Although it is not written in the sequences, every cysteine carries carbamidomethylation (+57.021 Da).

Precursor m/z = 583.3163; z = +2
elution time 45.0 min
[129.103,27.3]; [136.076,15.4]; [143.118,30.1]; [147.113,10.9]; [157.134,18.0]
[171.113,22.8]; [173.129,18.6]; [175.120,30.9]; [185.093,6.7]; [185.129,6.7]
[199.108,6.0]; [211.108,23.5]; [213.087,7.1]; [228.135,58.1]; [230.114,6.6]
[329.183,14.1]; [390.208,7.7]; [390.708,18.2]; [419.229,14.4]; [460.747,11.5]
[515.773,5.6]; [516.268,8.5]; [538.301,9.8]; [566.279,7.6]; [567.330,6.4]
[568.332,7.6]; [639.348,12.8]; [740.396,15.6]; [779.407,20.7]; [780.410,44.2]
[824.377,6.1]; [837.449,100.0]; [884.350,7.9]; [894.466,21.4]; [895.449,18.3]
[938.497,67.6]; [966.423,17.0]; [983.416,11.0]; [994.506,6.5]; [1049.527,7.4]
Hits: {"VQTPTTTVYR": 0.99}
Modified residues: none
Error: +3.6 ppm
Neutral mass: 1164.618 Da
Order taken from the database: V1-Q2, T7-Y9
Fragment matches: imm. Y at 136.076 | int TP-CO at 171.113 | y1 at 175.120 | int TP at 199.108 | b2-NH3 at 211.108 | b2 at 228.135 | int QT at 230.114 | b3 at 329.183 | y7 2+ at 419.229 | y8-H2O 2+ at 460.747 | y4 at 538.301 | y5 at 639.348 | y6 at 740.396 | y7 at 837.449 | y8 at 938.497 | y9-NH3 at 1049.527

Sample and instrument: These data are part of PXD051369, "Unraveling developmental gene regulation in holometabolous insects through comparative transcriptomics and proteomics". The analysed material came from Bombyx mori. Sample details: material: whole animal; time: pupa, day 3 post-pupation; stage: pupa. Proteolysis was carried out with trypsin. Instrument: Orbitrap Exploris 480, HCD.